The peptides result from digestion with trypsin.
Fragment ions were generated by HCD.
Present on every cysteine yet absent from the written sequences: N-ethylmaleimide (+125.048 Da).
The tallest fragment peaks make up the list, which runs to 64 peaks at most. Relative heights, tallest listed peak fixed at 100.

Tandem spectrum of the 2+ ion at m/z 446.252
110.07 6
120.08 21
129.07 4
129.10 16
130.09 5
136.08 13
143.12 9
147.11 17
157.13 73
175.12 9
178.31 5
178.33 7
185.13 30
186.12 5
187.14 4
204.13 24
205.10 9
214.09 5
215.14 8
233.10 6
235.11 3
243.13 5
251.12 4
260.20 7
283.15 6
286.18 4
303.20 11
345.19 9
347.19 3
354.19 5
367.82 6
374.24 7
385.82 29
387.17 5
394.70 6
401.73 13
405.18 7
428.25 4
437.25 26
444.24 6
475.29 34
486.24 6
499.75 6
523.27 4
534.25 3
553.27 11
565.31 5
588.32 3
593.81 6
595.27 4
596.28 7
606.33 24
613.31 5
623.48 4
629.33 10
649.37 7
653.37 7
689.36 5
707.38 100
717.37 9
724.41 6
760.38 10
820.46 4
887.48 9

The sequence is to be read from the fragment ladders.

For precursor m/z 446.252 and charge 2+: neutral mass 890.489 Da.

y series read C-terminus first; origin at water plus a proton (19.018):
y1 147.11: +128.09 = K
y2 204.13: +57.02 = G
y3 303.20: +99.07 = V
y4 374.24: +71.04 = A
y5 475.29: +101.05 = T
y6 606.33: +131.04 = M
y7 707.38: +101.05 = T
y8 820.46: +113.08 = L/I
The gap from the last y ion to the whole peptide (MH+) is 71.04, which corresponds to A

b-ion series, N-terminus onward, starting at 1.007 (a proton):
b2 185.13: +184.12 = a gap that fits A + L/I (order open)
b3 286.18: +101.05 = T

Result: ALTMTAVGK, 890.490 Da (calculated). The steps do not tell L from I, so the letters chosen there are not shown by the ladders.

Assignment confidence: 0.99
Annotated peaks: 147.11: y(1), 204.13: y(2), 303.20: y(3), 374.24: y(4), 475.29: y(5), 606.33: y(6), 707.38: y(7), 354.19: y(7)²⁺, 820.46: y(8), 185.13: b(2), 286.18: b(3), 129.10: y(1)-H2O, 130.09: y(1)-NH3, 186.12: y(2)-H2O, 588.32: y(6)-H2O, 689.36: y(7)-H2O, 345.19: y(7)-H2O²⁺, 401.73: y(8)-H2O²⁺, 157.13: a(2), 437.25: prec-H2O²⁺, 187.14: internal LT-CO, 205.10: internal TM-CO, 215.14: internal LT, 233.10: internal TM, 405.18: internal TMTA